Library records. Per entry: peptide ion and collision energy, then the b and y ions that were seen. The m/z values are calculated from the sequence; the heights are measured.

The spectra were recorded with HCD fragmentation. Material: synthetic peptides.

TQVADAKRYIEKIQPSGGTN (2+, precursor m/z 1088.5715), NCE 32
230.114; 31 b2,
329.182; 11 b3,
348.151; 3 y4,
435.183; 5 y5,
532.236; 100 y6,
660.295; 16 y7,
702.386; 9 b12++,
758.928; 9 b13++,
822.957; 31 b14++,
831.452; 16 y15++,
870.479; 5 b8,
871.483; 8 b15++,
901.474; 7 y9,
914.999; 9 b16++,
943.510; 8 b17++,
972.021; 7 b18++,
974.018; 4 y18++,
1022.545; 9 b19++,
1030.516; 5 y10,
1033.542; 5 b9,
1146.627; 9 b10,
1275.669; 19 b11,
1403.764; 18 b12,
1516.848; 20 b13,
1644.907; 41 b14

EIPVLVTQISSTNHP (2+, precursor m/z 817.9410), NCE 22
116.071; 1 y1,
243.134; 3 b2,
253.130; 1 y2,
340.187; 2 b3,
367.172; 1 y3,
439.255; 4 b4,
468.220; 2 y4,
552.339; 6 b5,
555.252; 7 y5,
598.817; 1 y11++,
642.284; 9 y6,
651.408; 7 b6,
696.878; 100 y13++,
752.455; 2 b7,
755.368; 6 y7,
760.409; 2 b14++,
880.514; 2 b8,
883.427; 5 y8,
984.474; 19 y9,
993.598; 4 b9,
1080.630; 3 b10,
1083.543; 11 y10,
1196.627; 6 y11,
1295.695; 1 y12,
1392.748; 4 y13

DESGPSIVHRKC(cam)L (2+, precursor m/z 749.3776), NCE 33
245.077; 52 b2,
292.133; 22 y2,
332.109; 7 b3,
389.130; 8 b4,
406.732; 4 y6++,
420.228; 14 y3,
463.274; 7 y7++,
486.183; 4 b5,
506.790; 7 y8++,
555.316; 89 y9++,
573.215; 8 b6,
576.329; 51 y4,
583.827; 71 y10++,
603.815; 22 b11++,
627.343; 96 y11++,
683.830; 21 b12++,
686.299; 5 b7,
691.864; 47 y12++,
713.388; 99 y5,
785.368; 4 b8,
812.456; 100 y6,
922.427; 6 b9,
925.540; 22 y7,
1012.572; 21 y8,
1078.528; 7 b10,
1109.625; 32 y9,
1166.646; 15 y10,
1206.623; 5 b11,
1253.678; 13 y11